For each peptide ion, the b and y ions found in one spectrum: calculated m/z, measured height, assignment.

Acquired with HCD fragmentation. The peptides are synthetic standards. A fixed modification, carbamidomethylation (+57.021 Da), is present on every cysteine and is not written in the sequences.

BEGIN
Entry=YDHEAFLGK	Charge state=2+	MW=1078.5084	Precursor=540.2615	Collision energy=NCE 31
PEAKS
1) 147.113|42 [y(1)]
2) 204.134|48 [y(2)]
3) 268.166|2 [y(5)^2+]
4) 279.098|7 [b(2)]
5) 317.218|14 [y(3)]
6) 401.216|100 [y(7)^2+]
7) 416.156|15 [b(3)]
8) 458.730|36 [y(8)^2+]
9) 464.287|9 [y(4)]
10) 535.324|22 [y(5)]
11) 545.199|12 [b(4)]
12) 616.236|16 [b(5)]
13) 664.366|25 [y(6)]
14) 763.305|23 [b(6)]
15) 801.425|16 [y(7)]
16) 876.389|8 [b(7)]
17) 916.452|8 [y(8)]
18) 933.410|5 [b(8)]
END

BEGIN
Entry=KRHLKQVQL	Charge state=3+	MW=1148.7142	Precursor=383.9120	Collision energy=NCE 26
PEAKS
1) 132.102|68 [y(1)]
2) 211.635|5 [b(3)^2+]
3) 260.160|4 [y(2)]
4) 268.177|11 [b(4)^2+]
5) 285.203|5 [b(2)]
6) 332.224|12 [b(5)^2+]
7) 396.254|54 [b(6)^2+]
8) 422.262|6 [b(3)]
9) 445.788|93 [b(7)^2+]
10) 509.817|100 [b(8)^2+]
11) 535.346|15 [b(4)]
12) 663.441|12 [b(5)]
13) 791.500|7 [b(6)]
END

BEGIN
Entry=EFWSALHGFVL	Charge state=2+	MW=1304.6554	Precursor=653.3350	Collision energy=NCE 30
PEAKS
1) 132.102|79 [y(1)]
2) 231.170|65 [y(2)]
3) 277.118|57 [b(2)]
4) 463.198|11 [b(3)]
5) 572.319|42 [y(5)]
6) 685.403|25 [y(6)]
7) 756.440|30 [y(7)]
8) 843.472|94 [y(8)]
9) 871.410|6 [b(7)]
10) 928.431|16 [b(8)]
11) 1029.552|100 [y(9)]
12) 1075.500|53 [b(9)]
13) 1174.568|18 [b(10)]
END

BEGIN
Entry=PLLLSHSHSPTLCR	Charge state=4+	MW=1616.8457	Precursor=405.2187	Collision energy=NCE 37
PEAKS
1) 175.119|54 [y(1)]
2) 211.144|98 [b(2)]
3) 295.836|3 [b(8)^3+]
4) 323.671|19 [y(5)^2+]
5) 324.228|43 [b(3)]
6) 335.150|88 [y(2)]
7) 374.721|2 [b(7)^2+]
8) 437.312|7 [b(4)]
9) 443.251|8 [b(8)^2+]
10) 448.234|100 [y(3)]
11) 486.767|7 [b(9)^2+]
12) 547.762|3 [y(9)^2+]
13) 549.281|94 [y(4)]
14) 591.278|6 [y(10)^2+]
15) 646.334|65 [y(5)]
16) 647.820|3 [y(11)^2+]
17) 661.403|6 [b(6)]
18) 733.366|29 [y(6)]
19) 748.435|3 [b(7)]
20) 870.425|20 [y(7)]
21) 957.457|21 [y(8)]
END